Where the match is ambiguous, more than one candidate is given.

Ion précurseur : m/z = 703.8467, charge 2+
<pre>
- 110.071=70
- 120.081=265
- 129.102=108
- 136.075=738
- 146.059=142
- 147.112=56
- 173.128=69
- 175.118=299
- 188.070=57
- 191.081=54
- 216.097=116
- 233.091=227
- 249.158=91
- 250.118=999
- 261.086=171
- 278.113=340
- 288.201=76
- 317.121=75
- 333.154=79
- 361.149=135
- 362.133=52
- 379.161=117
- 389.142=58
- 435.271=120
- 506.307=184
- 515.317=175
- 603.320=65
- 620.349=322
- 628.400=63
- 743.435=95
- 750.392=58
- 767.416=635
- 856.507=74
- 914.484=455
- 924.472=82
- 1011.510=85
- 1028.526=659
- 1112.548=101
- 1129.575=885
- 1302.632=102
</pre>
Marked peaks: 175.118 -> y1 +R, 288.201 -> y2 +L, 435.271 -> y3 +F, 506.307 -> y4 +A, 620.349 -> y5 +N, 767.416 -> y6 +F, 914.484 -> y7 +F, 1028.526 -> y8 +N, 1129.575 -> y9 +T, 278.113 -> b2 +NY, 379.161 -> b3 +T, 603.320 -> y5-NH3, 750.392 -> y6-NH3, 1011.510 -> y8-NH3, 1112.548 -> y9-NH3, 261.086 -> b2-NH3, 361.149 -> b3-H2O, 362.133 -> b3-NH3, 250.118 -> a2, 216.097 -> TN internal, 333.154 -> FNA internal, 120.081 -> F immonium, 136.075 -> Y immonium
Assignment: NYTNFFNAFLR (firm)
Elemental formula: C67H91N17O17; Monoisotopic mass: 1405.6779 Da; Bond coverage: 9 of 10

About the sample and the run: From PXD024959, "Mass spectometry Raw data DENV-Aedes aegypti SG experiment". Organisms in this study: Aedes aegypti and Dengue virus. The study looks for Aedes aegypti salivary gland proteins that bind dengue virus particles. Sucrose-purified DENV2 virions were incubated with or without salivary gland extract, re-purified on a sucrose gradient and analysed by LC-MS/MS in three biological replicates. Candidate binders were then tested by RNAi in cells and mosquitoes. Proteolysis was carried out with trypsin.